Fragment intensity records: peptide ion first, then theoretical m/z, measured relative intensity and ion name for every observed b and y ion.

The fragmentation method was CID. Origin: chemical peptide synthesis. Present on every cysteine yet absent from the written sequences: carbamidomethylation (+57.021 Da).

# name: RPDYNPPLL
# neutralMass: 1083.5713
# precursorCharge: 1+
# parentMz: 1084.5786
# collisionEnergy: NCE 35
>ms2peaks
m=342.2387;h=18 [y3]
m=369.1881;h=616 [b3]
m=439.2915;h=300 [y4]
m=532.2514;h=255 [b4]
m=553.3344;h=18 [y5]
m=646.2944;h=999 [b5]
m=716.3978;h=7 [y6]
m=743.3471;h=61 [b6]
m=831.4247;h=2 [y7]
m=840.3999;h=21 [b7]
m=928.4775;h=90 [y8]
m=953.4839;h=300 [b8]
$$$$

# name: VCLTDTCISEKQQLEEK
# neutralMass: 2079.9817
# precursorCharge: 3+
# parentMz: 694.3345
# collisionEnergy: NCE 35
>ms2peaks
m=203.1026;h=1 [y3²⁺]
m=260.1064;h=58 [b2]
m=276.1554;h=4 [y2]
m=373.1904;h=18 [b3]
m=405.1980;h=2 [y3]
m=451.7507;h=4 [y7²⁺]
m=474.2381;h=5 [b4]
m=516.2720;h=1 [y8²⁺]
m=518.2820;h=4 [y4]
m=559.7880;h=6 [y9²⁺]
m=589.2650;h=6 [b5]
m=616.3301;h=2 [y10²⁺]
m=646.3406;h=2 [y5]
m=654.3021;h=2 [b11²⁺]
m=696.3454;h=1 [y11²⁺]
m=746.8692;h=51 [y12²⁺]
m=774.3992;h=7 [y6]
m=782.3607;h=5 [b13²⁺]
m=804.3827;h=73 [y13²⁺]
m=838.9028;h=4 [b14²⁺]
m=850.3433;h=1 [b7]
m=854.9066;h=360 [y14²⁺]
m=902.4942;h=51 [y7]
m=903.4241;h=43 [b15²⁺]
m=911.4485;h=999 [y15²⁺]
m=963.4274;h=2 [b8]
m=967.9453;h=2 [b16²⁺]
m=991.4639;h=117 [y16²⁺]
m=1031.5367;h=1 [y8]
m=1050.4595;h=1 [b9]
m=1118.5688;h=5 [y9]
m=1179.5021;h=1 [b10]
m=1231.6528;h=1 [y10]
m=1307.5970;h=1 [b11]
m=1391.6835;h=1 [y11]
m=1435.6555;h=1 [b12]
m=1492.7312;h=1 [y12]
$$$$

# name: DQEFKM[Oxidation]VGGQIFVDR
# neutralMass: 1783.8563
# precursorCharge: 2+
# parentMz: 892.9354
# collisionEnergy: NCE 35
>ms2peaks
m=290.1459;h=76 [y2]
m=373.1354;h=215 [b3]
m=389.2143;h=98 [y3]
m=417.7271;h=3 [y7²⁺]
m=447.7049;h=5 [b7²⁺]
m=476.2157;h=9 [b8²⁺]
m=495.7720;h=3 [y9²⁺]
m=520.2038;h=185 [b4]
m=536.2827;h=300 [y4]
m=568.7557;h=13 [b10²⁺]
m=569.2897;h=28 [y10²⁺]
m=625.2977;h=7 [b11²⁺]
m=633.3372;h=152 [y11²⁺]
m=648.2988;h=59 [b5]
m=649.3668;h=180 [y5]
m=706.8714;h=487 [y12²⁺]
m=748.3661;h=11 [b13²⁺]
m=771.3927;h=148 [y13²⁺]
m=777.4254;h=124 [y6]
m=795.3342;h=375 [b6]
m=834.4468;h=289 [y7]
m=835.4219;h=999 [y14²⁺]
m=891.4683;h=1 [y8]
m=894.4026;h=1 [b7]
m=951.4241;h=46 [b8]
m=990.5367;h=583 [y9]
m=1008.4455;h=24 [b9]
m=1136.5040;h=45 [b10]
m=1137.5721;h=658 [y10]
m=1249.5881;h=99 [b11]
m=1265.6671;h=177 [y11]
m=1396.6566;h=45 [b12]
m=1412.7355;h=67 [y12]
m=1495.7250;h=57 [b13]
m=1541.7781;h=16 [y13]
m=1610.7520;h=213 [b14]
$$$$

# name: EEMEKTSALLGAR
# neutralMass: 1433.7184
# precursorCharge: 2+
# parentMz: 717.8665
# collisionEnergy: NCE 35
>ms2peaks
m=246.1561;h=25 [y2]
m=259.0925;h=79 [b2]
m=303.1775;h=185 [y3]
m=344.2110;h=888 [y7²⁺]
m=390.1329;h=119 [b3]
m=416.2616;h=222 [y4]
m=418.1787;h=37 [b7²⁺]
m=458.7823;h=328 [y9²⁺]
m=510.2393;h=117 [b9²⁺]
m=519.1755;h=67 [b4]
m=523.3036;h=127 [y10²⁺]
m=529.3456;h=230 [y5]
m=588.8239;h=622 [y11²⁺]
m=595.2921;h=84 [b11²⁺]
m=600.3828;h=203 [y6]
m=630.8107;h=146 [b12²⁺]
m=647.2705;h=206 [b5]
m=653.3452;h=668 [y12²⁺]
m=687.4148;h=999 [y7]
m=748.3182;h=108 [b6]
m=788.4625;h=800 [y8]
m=835.3502;h=31 [b7]
m=906.3873;h=42 [b8]
m=916.5574;h=359 [y9]
m=1019.4714;h=58 [b9]
m=1045.6000;h=177 [y10]
m=1132.5554;h=125 [b10]
m=1176.6405;h=79 [y11]
m=1189.5769;h=42 [b11]
m=1260.6140;h=45 [b12]
m=1305.6831;h=56 [y12]
$$$$

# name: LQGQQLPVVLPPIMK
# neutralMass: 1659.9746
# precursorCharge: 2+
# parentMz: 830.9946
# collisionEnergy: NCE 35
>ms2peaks
m=242.1499;h=10 [b2]
m=278.1533;h=17 [y2]
m=299.1714;h=6 [b3]
m=391.2374;h=14 [y3]
m=399.2513;h=14 [y7²⁺]
m=427.2299;h=62 [b4]
m=488.2901;h=26 [y4]
m=497.3119;h=6 [y9²⁺]
m=553.8539;h=4 [y10²⁺]
m=555.2885;h=62 [b5]
m=585.3429;h=866 [y5]
m=668.3726;h=249 [b6]
m=681.9125;h=11 [y12²⁺]
m=698.4269;h=269 [y6]
m=710.4232;h=50 [y13²⁺]
m=765.4254;h=20 [b7]
m=774.4525;h=37 [y14²⁺]
m=797.4954;h=96 [y7]
m=864.4938;h=39 [b8]
m=896.5638;h=16 [y8]
m=963.5622;h=207 [b9]
m=993.6165;h=999 [y9]
m=1076.6462;h=597 [b10]
m=1106.7006;h=184 [y10]
m=1173.6990;h=15 [b11]
m=1234.7592;h=103 [y11]
m=1270.7518;h=8 [b12]
m=1362.8177;h=5 [y12]
m=1383.8358;h=24 [b13]
m=1419.8392;h=119 [y13]
m=1514.8763;h=25 [b14]
$$$$